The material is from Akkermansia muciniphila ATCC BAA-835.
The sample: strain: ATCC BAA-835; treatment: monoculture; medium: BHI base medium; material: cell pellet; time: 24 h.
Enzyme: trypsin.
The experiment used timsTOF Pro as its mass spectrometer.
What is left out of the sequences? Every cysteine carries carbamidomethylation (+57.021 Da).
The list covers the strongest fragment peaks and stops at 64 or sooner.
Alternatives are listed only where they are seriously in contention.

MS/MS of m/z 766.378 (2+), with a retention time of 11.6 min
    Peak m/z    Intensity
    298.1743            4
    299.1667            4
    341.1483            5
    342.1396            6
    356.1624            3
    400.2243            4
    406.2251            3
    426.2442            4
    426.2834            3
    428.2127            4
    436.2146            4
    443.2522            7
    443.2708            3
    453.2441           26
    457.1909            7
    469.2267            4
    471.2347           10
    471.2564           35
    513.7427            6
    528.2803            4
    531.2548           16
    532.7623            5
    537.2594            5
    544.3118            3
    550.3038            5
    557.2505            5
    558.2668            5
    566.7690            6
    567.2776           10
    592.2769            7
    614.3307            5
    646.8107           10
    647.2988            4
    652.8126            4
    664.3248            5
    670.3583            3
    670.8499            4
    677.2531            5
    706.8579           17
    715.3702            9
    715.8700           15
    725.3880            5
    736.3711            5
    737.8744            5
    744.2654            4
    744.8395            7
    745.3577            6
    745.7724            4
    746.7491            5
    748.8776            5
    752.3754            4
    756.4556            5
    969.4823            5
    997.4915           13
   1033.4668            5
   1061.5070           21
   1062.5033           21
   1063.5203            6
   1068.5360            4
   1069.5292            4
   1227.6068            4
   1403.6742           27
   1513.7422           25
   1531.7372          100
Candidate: GALGTAPETAAQM(ox)AAR (confidence 90%)
Chemical formula: C62H106N20O23S | Cleavages seen: 7 of 15 | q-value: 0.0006 | Protein: Glucose-6-phosphate isomerase (pgi, B2UNS2) | Taxon: Akkermansia muciniphila | Measured neutral mass: 1530.741 Da | Order not fixed by the main ion series: L3-G4, P7-A11, M13-R16
Fragment annotation: 299.1667 [b4]; 400.2243 [b5]; 453.2441 [b6-H2O]; 471.2564 [b6]; 531.2548 [y10(2+)]; 550.3038 [b7-H2O]; 558.2668 [y11-NH3(2+)]; 566.7690 [y11(2+)]; 592.2769 [y5]; 670.3583 [y7-CH4SO]; 737.8744 [y15(2+)]; 1061.5070 [y10]; 1062.5033 [y10 M+1]; 1068.5360 [b12]; 1403.6742 [y14]